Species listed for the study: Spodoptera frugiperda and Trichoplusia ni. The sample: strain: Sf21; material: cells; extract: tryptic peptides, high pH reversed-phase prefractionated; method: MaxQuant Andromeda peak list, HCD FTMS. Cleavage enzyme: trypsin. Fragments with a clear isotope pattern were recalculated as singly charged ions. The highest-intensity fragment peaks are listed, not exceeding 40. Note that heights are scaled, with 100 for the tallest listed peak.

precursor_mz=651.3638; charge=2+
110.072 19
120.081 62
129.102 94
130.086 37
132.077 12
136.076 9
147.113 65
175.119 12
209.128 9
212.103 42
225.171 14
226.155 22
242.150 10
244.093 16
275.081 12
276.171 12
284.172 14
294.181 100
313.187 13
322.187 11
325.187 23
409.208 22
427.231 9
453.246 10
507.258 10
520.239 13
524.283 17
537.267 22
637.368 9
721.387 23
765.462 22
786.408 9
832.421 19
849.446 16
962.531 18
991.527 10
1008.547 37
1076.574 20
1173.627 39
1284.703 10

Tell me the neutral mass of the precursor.
The neutral mass is 1300.713 Da, from (m/z − 1.00728) × 2.

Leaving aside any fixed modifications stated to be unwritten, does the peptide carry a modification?
No modifications to list.

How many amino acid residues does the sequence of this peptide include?
11 residues.

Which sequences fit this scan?
1. KPNIQAIQDFK (near certain, 99%)

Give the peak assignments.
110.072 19 unassigned
120.081 62 imm(F)
129.102 94 y1-H2O
130.086 37 y1-NH3
132.077 12 unassigned
136.076 9 unassigned
147.113 65 y1
175.119 12 unassigned
209.128 9 b2-NH3
212.103 42 internal PN
225.171 14 unassigned
226.155 22 b2
242.150 10 internal IQ
244.093 16 internal QD
275.081 12 unassigned
276.171 12 y2-H2O
284.172 14 unassigned
294.181 100 y2
313.187 13 internal IQA
322.187 11 b3-H2O
325.187 23 internal PNI
409.208 22 y3
427.231 9 internal NIQA
453.246 10 internal PNIQ
507.258 10 unassigned
520.239 13 y4-NH3
524.283 17 internal PNIQA
537.267 22 y4
637.368 9 internal PNIQAI
721.387 23 y6
765.462 22 b7
786.408 9 unassigned
832.421 19 y7-NH3
849.446 16 y7
962.531 18 y8
991.527 10 b9-NH3
1008.547 37 b9
1076.574 20 y9
1173.627 39 y10
1284.703 10 unassigned